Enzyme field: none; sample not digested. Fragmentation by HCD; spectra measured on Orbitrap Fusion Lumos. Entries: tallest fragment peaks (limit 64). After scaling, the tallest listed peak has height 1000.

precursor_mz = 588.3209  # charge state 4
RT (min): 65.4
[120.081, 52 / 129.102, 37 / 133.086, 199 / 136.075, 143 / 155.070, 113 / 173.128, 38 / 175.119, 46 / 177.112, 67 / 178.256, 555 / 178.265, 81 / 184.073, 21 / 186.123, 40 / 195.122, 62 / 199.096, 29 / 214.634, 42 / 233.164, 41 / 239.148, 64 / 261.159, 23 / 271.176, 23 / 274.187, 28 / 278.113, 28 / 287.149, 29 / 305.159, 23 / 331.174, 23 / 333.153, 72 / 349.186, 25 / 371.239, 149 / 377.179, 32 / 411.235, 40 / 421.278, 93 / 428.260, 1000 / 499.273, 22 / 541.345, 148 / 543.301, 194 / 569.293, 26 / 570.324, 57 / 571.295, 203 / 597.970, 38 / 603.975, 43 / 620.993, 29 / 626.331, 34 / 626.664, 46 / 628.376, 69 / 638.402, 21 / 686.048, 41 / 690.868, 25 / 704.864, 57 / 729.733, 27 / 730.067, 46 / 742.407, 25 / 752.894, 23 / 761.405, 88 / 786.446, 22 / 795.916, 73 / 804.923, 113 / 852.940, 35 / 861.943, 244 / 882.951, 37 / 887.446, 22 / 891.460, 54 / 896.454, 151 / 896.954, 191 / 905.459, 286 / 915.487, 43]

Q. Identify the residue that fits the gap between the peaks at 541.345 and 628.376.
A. Gap 87.031: serine (S), residue mass 87.032.

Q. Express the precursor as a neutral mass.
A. Taking the proton mass 1.00728 off the m/z and then multiplying by 4 gives 2349.254 Da.

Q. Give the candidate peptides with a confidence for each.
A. YNQEEKILRYALSNSIGPVR
Conf.: 99%
Close rivals: none close

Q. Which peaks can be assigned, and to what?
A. 136.075: immonium Y, 175.119: y1, 186.123: y3^2+, 214.634: y4^2+, 271.176: y5^2+, 274.187: y2, 278.113: b2, 371.239: y3, 411.235: y4-17, 428.260: y4, 541.345: y5, 603.975: b15^3+, 628.376: y6, 704.864: b11^2+, 729.733: y19^3+, 730.067: y19^3+ M+1, 752.894: b12-17^2+, 761.405: b12^2+, 795.916: b13-18^2+, 804.923: b13^2+, 852.940: b14-18^2+, 861.943: b14^2+, 896.454: b15-18^2+, 896.954: b15-17^2+, 905.459: b15^2+

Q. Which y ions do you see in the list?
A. y1, y2, y3, y4, y5, y6 and y19.

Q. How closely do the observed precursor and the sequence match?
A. Calculation gives m/z 588.3183, hence an error of +4.4 ppm.

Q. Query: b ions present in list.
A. b2, b11, b12, b13, b14 and b15.

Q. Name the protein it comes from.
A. Nidogen-1 (NID1, P14543), residues 642 to 661.